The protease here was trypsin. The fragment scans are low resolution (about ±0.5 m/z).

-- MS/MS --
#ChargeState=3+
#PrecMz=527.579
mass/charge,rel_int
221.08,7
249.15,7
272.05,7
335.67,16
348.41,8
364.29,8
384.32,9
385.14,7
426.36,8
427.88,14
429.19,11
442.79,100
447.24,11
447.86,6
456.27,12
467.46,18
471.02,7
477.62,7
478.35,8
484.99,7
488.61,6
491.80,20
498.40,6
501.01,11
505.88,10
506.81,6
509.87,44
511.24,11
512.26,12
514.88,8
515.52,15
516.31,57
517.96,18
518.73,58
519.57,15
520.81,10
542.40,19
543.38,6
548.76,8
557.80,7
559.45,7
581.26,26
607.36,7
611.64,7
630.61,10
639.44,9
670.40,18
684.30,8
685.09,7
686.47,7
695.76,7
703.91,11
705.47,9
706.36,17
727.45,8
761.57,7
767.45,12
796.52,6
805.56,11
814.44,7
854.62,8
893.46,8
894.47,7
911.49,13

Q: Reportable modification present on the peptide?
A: No modifications to list.

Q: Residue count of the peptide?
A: The peptide has 12 residues.

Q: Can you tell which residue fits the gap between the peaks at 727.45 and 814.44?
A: The two peaks differ by 86.99; this matches serine (S), residue mass 87.03.

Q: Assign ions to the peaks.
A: y4+ at 581.26; y5+ at 767.45; y5++ at 384.32; y6++ at 427.88; y7+ at 911.49; y7++ at 456.27; b3+ at 429.19; b4+ at 542.40; b5+ at 670.40; b5++ at 335.67; b6+ at 727.45; b6++ at 364.29; b7+ at 814.44; b8++ at 501.01; b9++ at 557.80; b10++ at 639.44; b11++ at 703.91; y7-H2O+ at 893.46; b2-NH3+ at 249.15; b7-H2O+ at 796.52; b8-H2O++ at 491.80; b10-H2O++ at 630.61; b4+ 13C at 543.38

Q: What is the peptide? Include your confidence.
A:
1. HQYLQGSWNYER (confidence 0.99)